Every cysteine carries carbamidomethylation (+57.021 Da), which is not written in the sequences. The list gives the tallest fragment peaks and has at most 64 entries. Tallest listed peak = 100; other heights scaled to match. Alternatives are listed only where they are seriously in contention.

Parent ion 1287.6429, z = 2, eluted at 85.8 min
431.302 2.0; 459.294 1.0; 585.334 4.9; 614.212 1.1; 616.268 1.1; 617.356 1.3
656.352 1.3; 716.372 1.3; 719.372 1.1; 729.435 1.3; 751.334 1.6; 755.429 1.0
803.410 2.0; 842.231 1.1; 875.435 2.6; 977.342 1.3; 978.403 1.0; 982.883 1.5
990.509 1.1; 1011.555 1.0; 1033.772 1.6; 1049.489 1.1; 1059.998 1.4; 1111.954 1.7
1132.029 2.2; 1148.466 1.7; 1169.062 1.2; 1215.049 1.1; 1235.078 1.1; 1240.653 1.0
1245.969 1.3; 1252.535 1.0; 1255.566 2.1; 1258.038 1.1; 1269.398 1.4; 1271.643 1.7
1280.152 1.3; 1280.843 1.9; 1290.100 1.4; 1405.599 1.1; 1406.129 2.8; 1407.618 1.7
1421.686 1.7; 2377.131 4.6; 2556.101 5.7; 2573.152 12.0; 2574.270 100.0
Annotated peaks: y5 585.334 | y6 716.372 | y7 803.410 | y20^2 1132.029 | b4 459.294 | y19-18^2 1049.489 | a4 431.302 | prec 2574.270
Rank 1: VVLFPDQQEVTSEDLASMPDVVR (confidence 60%)

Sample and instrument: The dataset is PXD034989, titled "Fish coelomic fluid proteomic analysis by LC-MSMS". Protein cleavage by trypsin. Data acquired on timsTOF Pro.